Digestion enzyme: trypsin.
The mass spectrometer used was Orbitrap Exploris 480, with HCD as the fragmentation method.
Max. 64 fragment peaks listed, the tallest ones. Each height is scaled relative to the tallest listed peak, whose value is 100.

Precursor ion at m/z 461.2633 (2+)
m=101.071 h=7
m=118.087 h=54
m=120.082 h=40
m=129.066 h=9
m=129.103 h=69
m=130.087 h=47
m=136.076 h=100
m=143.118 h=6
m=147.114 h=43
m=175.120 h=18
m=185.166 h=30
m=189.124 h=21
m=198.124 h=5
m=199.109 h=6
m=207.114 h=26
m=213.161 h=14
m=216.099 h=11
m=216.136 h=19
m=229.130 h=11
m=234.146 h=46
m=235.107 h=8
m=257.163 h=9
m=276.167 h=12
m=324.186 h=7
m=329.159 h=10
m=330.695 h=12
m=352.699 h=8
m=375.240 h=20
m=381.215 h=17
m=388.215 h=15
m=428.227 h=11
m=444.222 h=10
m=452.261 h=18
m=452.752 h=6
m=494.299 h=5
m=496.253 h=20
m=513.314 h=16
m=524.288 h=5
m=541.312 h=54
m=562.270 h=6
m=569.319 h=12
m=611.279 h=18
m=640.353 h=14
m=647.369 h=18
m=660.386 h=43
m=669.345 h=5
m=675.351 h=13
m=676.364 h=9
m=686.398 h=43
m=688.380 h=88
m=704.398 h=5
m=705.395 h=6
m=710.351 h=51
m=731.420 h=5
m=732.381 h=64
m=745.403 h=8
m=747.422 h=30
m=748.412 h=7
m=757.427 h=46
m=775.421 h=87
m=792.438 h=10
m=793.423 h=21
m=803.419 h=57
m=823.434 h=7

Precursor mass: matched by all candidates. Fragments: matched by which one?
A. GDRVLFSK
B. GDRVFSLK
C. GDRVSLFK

Candidate A: GDRVLFSK.

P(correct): 0.99
Ions assigned: y1 at 147.114, y2 at 234.146, y3 at 381.215, y4 at 494.299, y6 2+ at 375.240, b3 at 329.159, b4 at 428.227, b5 at 541.312, b6 at 688.380, b7 at 775.421, b7 2+ at 388.215, y1-H2O at 129.103, y1-NH3 at 130.087, y2-H2O at 216.136, b5-NH3 at 524.288, a5 at 513.314, a6 at 660.386, a7 at 747.422, parent-H2O 2+ at 452.261, parent-NH3 2+ at 452.752, F immonium at 120.082